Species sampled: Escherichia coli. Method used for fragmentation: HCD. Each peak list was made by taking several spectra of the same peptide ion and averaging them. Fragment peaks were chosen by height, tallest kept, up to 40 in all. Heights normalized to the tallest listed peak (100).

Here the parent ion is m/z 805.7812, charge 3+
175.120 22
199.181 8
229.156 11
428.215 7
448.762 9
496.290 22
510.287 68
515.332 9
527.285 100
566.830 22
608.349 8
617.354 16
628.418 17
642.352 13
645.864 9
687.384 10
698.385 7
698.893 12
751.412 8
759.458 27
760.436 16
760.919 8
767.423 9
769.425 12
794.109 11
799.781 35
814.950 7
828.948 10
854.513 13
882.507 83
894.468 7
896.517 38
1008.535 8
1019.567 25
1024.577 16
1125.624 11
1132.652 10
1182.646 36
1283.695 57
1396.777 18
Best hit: LIARDEALHLTGTQHMLNLLR
Confidence in the match: very strong
Chemical formula: C105H179N33O30S | Calculated mass: 2414.3216 Da | Share of listed intensity explained: 77%
Peaks accounted for:
- y1, 175.120
- a2, 199.181
- y7++, 448.762
- b9++, 510.287
- y4, 515.332
- b10++, 566.830
- b11-H2O++, 608.349
- b11++, 617.354
- y5, 628.418
- y11++, 642.352
- b12++, 645.864
- b13-H2O++, 687.384
- b6, 698.385
- y12++, 698.893
- b7-H2O, 751.412
- y6, 759.458
- y13++, 767.423
- b7, 769.425
- p-H2O+++, 799.781
- b15++, 828.948
- a8, 854.513
- b8, 882.507
- b16++, 894.468
- y7, 896.517
- b9, 1019.567
- y8, 1024.577
- y9, 1125.624
- b10, 1132.652
- y10, 1182.646
- y11, 1283.695
- y12, 1396.777